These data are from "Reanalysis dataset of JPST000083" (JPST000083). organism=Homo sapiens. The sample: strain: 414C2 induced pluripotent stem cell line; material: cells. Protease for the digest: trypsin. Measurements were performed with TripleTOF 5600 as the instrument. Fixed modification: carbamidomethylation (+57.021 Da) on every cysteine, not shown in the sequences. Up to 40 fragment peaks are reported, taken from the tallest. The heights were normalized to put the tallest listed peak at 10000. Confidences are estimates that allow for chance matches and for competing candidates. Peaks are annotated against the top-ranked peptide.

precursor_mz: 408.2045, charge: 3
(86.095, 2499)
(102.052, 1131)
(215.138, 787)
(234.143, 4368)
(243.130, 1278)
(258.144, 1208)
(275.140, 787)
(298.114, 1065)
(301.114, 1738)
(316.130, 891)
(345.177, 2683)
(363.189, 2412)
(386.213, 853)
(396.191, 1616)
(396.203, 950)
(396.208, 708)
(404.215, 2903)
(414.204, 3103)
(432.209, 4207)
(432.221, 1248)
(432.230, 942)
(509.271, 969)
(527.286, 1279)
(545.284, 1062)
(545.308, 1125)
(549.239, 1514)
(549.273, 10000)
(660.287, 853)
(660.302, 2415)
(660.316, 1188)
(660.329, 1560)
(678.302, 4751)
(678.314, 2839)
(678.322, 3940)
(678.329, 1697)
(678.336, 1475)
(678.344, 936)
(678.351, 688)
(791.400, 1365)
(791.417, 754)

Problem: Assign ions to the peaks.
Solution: 234.14 -> y(2) +SK, 363.19 -> y(3) +E, 549.27 -> y(4) +W, 275.14 -> y(4)^2+, 678.31 -> y(5) +E, 791.40 -> y(6) +L, 396.20 -> y(6)^2+, 432.21 -> b(5), 545.28 -> b(6) +L, 345.18 -> y(3)-18, 660.30 -> y(5)-18, 301.11 -> b(4)-18, 414.20 -> b(5)-18, 527.29 -> b(6)-18, 404.22 -> a(5), 316.13 -> EW internal, 86.10 -> L/I immonium

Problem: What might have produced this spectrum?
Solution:
  SSSGLLEWESK, very strong

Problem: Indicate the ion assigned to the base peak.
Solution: The identity of the m/z 549.273 peak is y(4): the last 4 residues (WESK), charge 1+.

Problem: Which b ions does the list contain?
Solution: b5 and b6.

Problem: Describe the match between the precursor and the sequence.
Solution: The theoretical m/z is 408.2032, which gives an error of +3.2 ppm.

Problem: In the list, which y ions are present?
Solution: y2, y3, y4, y5 and y6.